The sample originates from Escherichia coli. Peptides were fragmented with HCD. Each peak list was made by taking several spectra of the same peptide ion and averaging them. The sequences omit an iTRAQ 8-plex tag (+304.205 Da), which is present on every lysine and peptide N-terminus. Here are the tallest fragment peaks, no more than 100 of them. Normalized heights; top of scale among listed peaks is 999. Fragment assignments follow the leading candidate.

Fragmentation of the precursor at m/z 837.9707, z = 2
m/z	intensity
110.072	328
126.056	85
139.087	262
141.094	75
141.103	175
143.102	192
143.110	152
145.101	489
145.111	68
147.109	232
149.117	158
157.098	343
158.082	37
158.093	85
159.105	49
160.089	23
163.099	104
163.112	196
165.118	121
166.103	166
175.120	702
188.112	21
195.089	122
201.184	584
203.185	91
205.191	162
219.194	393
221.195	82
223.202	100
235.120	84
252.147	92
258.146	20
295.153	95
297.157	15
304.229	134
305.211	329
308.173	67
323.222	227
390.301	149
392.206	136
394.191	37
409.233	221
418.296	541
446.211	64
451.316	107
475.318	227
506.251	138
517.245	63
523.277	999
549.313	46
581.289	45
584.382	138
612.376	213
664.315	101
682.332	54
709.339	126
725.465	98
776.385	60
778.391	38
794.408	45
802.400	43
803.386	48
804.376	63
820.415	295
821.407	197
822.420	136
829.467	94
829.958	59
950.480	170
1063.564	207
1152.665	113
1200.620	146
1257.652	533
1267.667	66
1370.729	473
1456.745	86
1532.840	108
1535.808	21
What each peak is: 175.120 y1+ +R, 409.233 y3+ +PH, 523.277 y4+ +N, 709.339 y6+ +AD, 822.420 y7+ +I, 950.480 y8+ +Q, 1063.564 y9+ +L, 1200.620 y10+ +H, 1257.652 y11+ +G, 418.296 b1+ +I, 475.318 b2+ +G, 612.376 b3+ +H, 725.465 b4+ +L, 1152.665 b8+, 158.093 y1-NH3+, 295.153 y2-NH3+, 392.206 y3-NH3+, 506.251 y4-NH3+, 390.301 a1+, 584.382 a3+, 829.467 precursor-NH3++, 195.089 internal GH, 235.120 internal PH, 308.173 internal GHL, 110.072 imm(H), 305.211 tag ion, 829.958 precursor-NH3++ isotope
Peptide call: IGHLQIADNPHR
Posterior probability: 99%
Could also be: none
Modified residues: only the fixed ones | Calculated monoisotopic mass: 1673.9268 Da | Explained intensity: 48% | Bonds covered: 9 of 11 | Protein match: Hydroxypyruvate isomerase (hyi, P30147) | Protein positions: 200-211 | Species: Escherichia coli